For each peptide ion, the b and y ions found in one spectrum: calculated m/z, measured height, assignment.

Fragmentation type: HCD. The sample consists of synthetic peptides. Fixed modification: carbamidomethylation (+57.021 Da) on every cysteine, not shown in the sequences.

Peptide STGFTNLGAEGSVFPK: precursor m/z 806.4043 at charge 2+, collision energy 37
1423.722; 1 y14 / 1366.700; 1 y13 / 1219.632; 10 y12 /
1118.584; 11 y11 / 1004.541; 14 y10 / 891.457; 53 y9 /
834.436; 11 y8 / 763.398; 13 y7 / 721.352; 3 b7 /
634.356; 19 y6 / 608.267; 2 b6 / 577.334; 5 y5 /
494.225; 5 b5 / 490.302; 7 y4 / 393.177; 5 b4 /
391.234; 61 y3 / 246.108; 15 b3 / 244.166; 100 y2 /
189.087; 18 b2 / 147.113; 23 y1

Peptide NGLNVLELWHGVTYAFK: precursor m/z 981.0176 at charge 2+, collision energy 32
1814.922; 2 b16 / 1676.880; 14 y14 / 1667.854; 6 b15 /
1596.817; 4 b14 / 1562.837; 12 y13 / 1463.768; 52 y12 /
1433.754; 3 b13 / 1350.684; 47 y11 / 1332.706; 17 b12 /
1233.637; 5 b11 / 1221.641; 38 y10 / 1176.616; 9 b10 /
1108.557; 56 y9 / 1039.557; 6 b9 / 923.996; 5 y16++ /
922.478; 70 y8 / 907.965; 2 b16++ / 895.485; 6 y15++ /
853.478; 10 b8 / 838.943; 15 y14++ / 834.431; 1 b15++ /
785.419; 70 y7 / 781.922; 7 y13++ / 740.394; 13 b7 /
732.388; 9 y12++ / 728.398; 10 y6 / 717.380; 3 b13++ /
675.846; 4 y11++ / 666.857; 1 b12++ / 629.329; 41 y5 /
611.351; 11 b6 / 528.282; 19 y4 / 498.267; 58 b5 /
461.743; 2 y8++ / 399.199; 68 b4 / 365.218; 32 y3 /
294.181; 56 y2 / 285.156; 100 b3 / 172.072; 60 b2 /
147.113; 31 y1

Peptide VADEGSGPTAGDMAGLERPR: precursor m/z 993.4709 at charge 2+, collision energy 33
1101.547; 9 y10 / 1057.443; 9 b12 / 943.937; 8 y19++ /
929.499; 54 y8 / 908.418; 14 y18++ / 885.395; 3 b10 /
850.905; 100 y17++ / 786.383; 43 y16++ / 757.873; 3 y15++ /
714.357; 14 y14++ / 685.846; 15 y13++ / 428.273; 12 y3 /
286.140; 8 b3 / 272.172; 19 y2 / 175.119; 4 y1

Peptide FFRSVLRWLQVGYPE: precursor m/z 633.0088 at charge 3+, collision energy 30
826.957; 96 b13++ / 745.425; 40 b12++ / 716.914; 4 b11++ /
667.380; 9 b10++ / 637.346; 1 b5 / 603.351; 2 b9++ /
546.809; 1 b8++ / 453.769; 1 b7++ / 451.245; 1 b3 /
408.177; 2 y3 / 245.113; 100 y2 / 148.060; 2 y1

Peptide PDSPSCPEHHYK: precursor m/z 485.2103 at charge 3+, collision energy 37
1057.452; 33 y8 / 970.420; 21 y7 / 810.389; 100 y6 /
621.272; 23 y10++ / 584.294; 48 y4 / 577.756; 41 y9++ /
447.235; 56 y3 / 310.176; 36 y2 / 300.119; 53 b3 /
213.087; 86 b2 / 147.113; 71 y1

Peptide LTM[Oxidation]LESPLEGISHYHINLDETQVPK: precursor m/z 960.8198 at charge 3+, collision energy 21
1333.660; 10 y23++ / 1319.147; 17 b23++ / 1260.142; 37 y22++ /
1203.600; 59 y21++ / 1139.079; 100 y20++ / 1095.563; 58 y19++ /
990.495; 5 y17++ / 925.973; 14 y16++ / 919.461; 6 b16++ /
840.921; 8 y14++ / 701.383; 5 y6 / 691.333; 13 b6 /
604.301; 19 b5 / 475.258; 11 b4 / 362.174; 10 b3 /
244.166; 15 y2 / 215.139; 4 b2

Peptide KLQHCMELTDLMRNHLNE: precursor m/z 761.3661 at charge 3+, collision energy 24
1077.498; 24 y17++ / 1068.019; 15 b17++ / 1010.997; 71 b16++ /
956.927; 35 y15++ / 954.456; 100 b15++ / 913.431; 17 y7 /
888.397; 13 y14++ / 885.926; 23 b14++ / 685.334; 16 b11++ /
678.340; 15 y11++ / 628.792; 14 b10++ / 571.278; 12 b9++ /
571.275; 12 y9++ / 520.754; 12 b8++ / 513.761; 32 y8++ /
512.246; 13 y4 / 375.187; 16 y3 / 370.245; 9 b3 /
262.103; 50 y2 / 148.060; 47 y1

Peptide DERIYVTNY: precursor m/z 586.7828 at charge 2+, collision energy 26
991.484; 59 b8 / 877.441; 62 b7 / 776.394; 100 b6 /
677.325; 43 b5 / 659.304; 2 y5 / 514.262; 12 b4 /
496.246; 6 b8++ / 496.240; 6 y4 / 439.224; 8 b7++ /
401.178; 6 b3 / 397.172; 18 y3 / 388.701; 6 b6++ /
339.166; 3 b5++ / 296.124; 34 y2 / 245.077; 1 b2 /
182.081; 49 y1

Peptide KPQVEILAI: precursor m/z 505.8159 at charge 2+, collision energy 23
882.529; 16 y8 / 879.530; 27 b8 / 808.493; 49 b7 /
695.409; 34 b6 / 582.325; 5 b5 / 453.282; 2 b4 /
440.269; 6 b8++ / 404.750; 11 b7++ / 348.208; 2 b6++ /
316.223; 6 y3 / 226.155; 2 b2 / 203.139; 100 y2 /
132.102; 97 y1

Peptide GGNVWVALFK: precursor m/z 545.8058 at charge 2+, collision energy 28
976.561; 1 y8 / 944.499; 1 b9 / 862.519; 13 y7 /
797.430; 1 b8 / 763.450; 100 y6 / 684.346; 1 b7 /
613.309; 2 b6 / 577.371; 37 y5 / 514.241; 4 b5 /
488.784; 1 y8++ / 478.302; 19 y4 / 431.763; 2 y7++ /
407.265; 7 y3 / 328.162; 18 b4 / 294.181; 14 y2 /
229.093; 42 b3 / 147.113; 6 y1 / 115.050; 4 b2

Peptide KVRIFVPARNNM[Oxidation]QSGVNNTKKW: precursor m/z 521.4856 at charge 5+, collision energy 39
946.510; 17 y8 / 857.962; 13 b15++ / 829.451; 11 b14++ /
790.421; 37 y6 / 785.935; 14 b13++ / 743.493; 31 b6 /
721.906; 29 b12++ / 676.378; 28 y5 / 648.388; 49 b11++ /
644.424; 67 b5 / 620.976; 12 y16+++ / 562.335; 28 y4 /
534.345; 12 b9++ / 524.293; 12 b13+++ / 497.356; 14 b4 /
461.287; 40 y3 / 395.714; 17 y6++ / 384.272; 22 b3 /
372.250; 39 b6++ / 338.692; 9 y5++ / 333.192; 88 y2 /
322.716; 46 b5++ / 281.671; 9 y4++ / 231.147; 7 y3++ /
205.097; 100 y1